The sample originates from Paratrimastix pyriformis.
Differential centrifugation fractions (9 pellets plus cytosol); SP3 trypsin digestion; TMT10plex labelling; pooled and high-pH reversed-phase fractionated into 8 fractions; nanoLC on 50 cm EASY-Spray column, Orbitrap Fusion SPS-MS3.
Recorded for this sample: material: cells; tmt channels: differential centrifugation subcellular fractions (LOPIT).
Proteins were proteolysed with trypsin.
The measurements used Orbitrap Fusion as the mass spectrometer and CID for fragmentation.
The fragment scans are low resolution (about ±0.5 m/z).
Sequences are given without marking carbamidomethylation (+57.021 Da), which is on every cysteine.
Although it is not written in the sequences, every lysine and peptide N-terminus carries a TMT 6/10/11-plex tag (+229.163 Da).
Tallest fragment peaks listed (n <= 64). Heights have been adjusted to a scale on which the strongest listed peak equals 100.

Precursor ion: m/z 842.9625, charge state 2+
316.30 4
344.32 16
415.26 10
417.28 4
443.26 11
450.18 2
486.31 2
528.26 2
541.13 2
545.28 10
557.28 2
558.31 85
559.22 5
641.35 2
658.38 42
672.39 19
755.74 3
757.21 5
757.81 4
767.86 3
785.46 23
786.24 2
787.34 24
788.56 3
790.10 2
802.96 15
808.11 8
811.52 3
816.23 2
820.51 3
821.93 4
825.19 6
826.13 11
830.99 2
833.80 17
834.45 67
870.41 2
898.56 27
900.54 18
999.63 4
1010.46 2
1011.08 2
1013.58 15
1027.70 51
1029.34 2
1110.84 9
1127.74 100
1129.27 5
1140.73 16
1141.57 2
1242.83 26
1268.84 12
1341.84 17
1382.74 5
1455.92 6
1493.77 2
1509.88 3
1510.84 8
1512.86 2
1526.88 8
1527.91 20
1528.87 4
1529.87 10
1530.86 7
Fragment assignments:
- y3+, 417.28
- y4+, 545.28
- y5+, 658.38
- y6+, 787.34
- y7+, 900.54
- y8+, 1013.58
- y9+, 1127.74
- y10+, 1242.83
- y11+, 1341.84
- b1+, 344.32
- b2+, 443.26
- b3+, 558.31
- b4+, 672.39
- b5+, 785.46
- b6+, 898.56
- b7+, 1027.70
- b8+, 1140.73
- b9+, 1268.84
- b10+, 1382.74
- b11+, 1510.84
- y4-NH3+, 528.26
- y5-NH3+, 641.35
- b11-NH3+, 1493.77
- a1+, 316.30
- a2+, 415.26
- a7+, 999.63
- precursor-H2O++, 833.80
- b3+ iso1, 559.22
- b8+ iso1, 1141.57
Suggested sequence: NVDNLIEIQNQR (confidence 0.99)
Formula: C68[13C]4H122N21[15N]O24
Theoretical neutral mass: 1683.9107 Da
Explained intensity: 71%
Backbone bonds with an ion: 11 of 11
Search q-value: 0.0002
From protein: Dynein regulatory complex subunit 2 (PAPYR_6326, A0ABQ8UK17)
Protein positions: 121-132
Protein's organism: Paratrimastix pyriformis
Order taken from the database: none